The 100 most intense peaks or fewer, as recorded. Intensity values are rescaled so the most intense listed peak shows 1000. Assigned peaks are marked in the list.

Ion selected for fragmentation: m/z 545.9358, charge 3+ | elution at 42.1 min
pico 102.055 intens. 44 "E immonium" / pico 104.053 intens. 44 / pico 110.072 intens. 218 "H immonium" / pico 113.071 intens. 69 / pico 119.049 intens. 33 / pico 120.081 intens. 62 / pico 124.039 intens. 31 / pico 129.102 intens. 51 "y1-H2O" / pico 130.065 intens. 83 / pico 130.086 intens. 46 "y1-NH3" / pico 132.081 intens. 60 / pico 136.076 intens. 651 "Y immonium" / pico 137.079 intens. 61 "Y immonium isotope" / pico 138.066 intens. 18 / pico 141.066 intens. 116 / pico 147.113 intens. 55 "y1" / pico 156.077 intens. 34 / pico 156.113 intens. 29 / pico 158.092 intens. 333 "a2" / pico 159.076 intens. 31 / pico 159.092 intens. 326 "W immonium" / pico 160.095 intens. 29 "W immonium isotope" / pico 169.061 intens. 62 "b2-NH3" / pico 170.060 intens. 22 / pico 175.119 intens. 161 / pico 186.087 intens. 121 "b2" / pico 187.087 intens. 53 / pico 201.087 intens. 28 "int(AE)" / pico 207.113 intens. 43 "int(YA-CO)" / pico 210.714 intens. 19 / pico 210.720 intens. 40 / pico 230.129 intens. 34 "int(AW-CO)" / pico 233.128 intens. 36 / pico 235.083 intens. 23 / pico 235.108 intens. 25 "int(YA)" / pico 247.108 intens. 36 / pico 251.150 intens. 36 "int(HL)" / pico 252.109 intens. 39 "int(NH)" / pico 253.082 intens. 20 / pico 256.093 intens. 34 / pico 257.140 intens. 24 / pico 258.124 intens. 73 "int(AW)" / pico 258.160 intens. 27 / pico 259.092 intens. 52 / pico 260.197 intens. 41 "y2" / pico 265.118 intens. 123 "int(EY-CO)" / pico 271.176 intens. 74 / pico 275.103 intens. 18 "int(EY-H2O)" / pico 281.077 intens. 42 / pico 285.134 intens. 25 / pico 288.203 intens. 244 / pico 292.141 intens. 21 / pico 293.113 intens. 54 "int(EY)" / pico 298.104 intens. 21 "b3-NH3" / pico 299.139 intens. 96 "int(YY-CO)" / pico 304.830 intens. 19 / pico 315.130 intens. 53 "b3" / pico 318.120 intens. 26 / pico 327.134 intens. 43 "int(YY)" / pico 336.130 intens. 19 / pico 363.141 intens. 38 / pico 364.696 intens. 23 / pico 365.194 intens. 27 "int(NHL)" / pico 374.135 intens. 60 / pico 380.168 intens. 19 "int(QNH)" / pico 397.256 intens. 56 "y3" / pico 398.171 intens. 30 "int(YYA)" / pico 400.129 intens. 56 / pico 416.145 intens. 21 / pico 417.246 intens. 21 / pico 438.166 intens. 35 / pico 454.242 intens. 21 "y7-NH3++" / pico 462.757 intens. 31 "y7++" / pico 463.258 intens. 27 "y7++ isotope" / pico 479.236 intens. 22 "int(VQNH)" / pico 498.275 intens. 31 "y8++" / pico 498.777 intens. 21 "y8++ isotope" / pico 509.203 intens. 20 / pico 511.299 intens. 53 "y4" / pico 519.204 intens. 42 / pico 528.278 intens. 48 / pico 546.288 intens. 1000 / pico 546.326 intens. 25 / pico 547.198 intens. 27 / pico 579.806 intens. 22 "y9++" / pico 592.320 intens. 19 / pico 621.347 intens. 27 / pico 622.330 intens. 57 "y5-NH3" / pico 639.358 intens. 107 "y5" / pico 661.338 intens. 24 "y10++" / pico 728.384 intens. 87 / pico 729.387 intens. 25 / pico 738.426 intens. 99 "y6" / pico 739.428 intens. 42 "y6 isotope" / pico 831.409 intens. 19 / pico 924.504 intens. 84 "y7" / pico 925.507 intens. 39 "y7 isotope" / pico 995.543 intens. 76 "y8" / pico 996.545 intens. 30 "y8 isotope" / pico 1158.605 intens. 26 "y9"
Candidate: NAEYYAWVQNHLK
Confidence: 0.99
Chemical formula: C76H106N20O21; Monoisotopic mass: 1634.7841 Da; Precursor error: +0.9 ppm; Explained intensity: 53%; Bonds covered: 11 of 12; Protein: Lipopolysaccharide glucosyltransferase WaaG (waaG, P25740); Residues: 65-77; Observed mass: 1634.786 Da

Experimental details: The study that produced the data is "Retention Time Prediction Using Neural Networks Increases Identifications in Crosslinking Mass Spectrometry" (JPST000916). The biological source of the sample is Escherichia coli. Protein cleavage by trypsin. Instrument used: Q Exactive.